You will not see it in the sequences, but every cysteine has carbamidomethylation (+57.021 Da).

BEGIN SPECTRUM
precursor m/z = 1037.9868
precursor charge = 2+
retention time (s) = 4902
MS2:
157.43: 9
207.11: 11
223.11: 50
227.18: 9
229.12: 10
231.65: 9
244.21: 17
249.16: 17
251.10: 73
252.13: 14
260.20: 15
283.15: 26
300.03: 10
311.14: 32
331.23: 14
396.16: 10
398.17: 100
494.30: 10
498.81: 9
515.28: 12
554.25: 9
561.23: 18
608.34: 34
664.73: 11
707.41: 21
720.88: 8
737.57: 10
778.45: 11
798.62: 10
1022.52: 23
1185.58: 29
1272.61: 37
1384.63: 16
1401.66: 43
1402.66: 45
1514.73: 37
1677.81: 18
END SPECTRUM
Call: SYFYIESYDEAVNYALK - 99%
Modifications: none
Chemical formula: C98H135N19O31
Mass error: +0.9 ppm
From protein: Uncharacterized protein (EHI_049680, C4LUG9)
Order taken from the database: S1-Y2, D9-E10, L16-K17
Peak labels: 223.11 is a2, 251.10 is b2, 260.20 is y2, 283.15 is internal YF-CO, 311.14 is internal YF, 331.23 is y3, 398.17 is b3, 494.30 is y4, 561.23 is b4, 608.34 is y5, 707.41 is y6, 778.45 is y7, 1022.52 is y9, 1185.58 is y10, 1272.61 is y11, 1384.63 is y12-NH3, 1401.66 is y12, 1402.66 is y12 13C, 1514.73 is y13, 1677.81 is y14

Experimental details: This sample is of Entamoeba histolytica HM-1:IMSS origin. Proteolysis: trypsin. Mass spectrometer used: Orbitrap Fusion Lumos.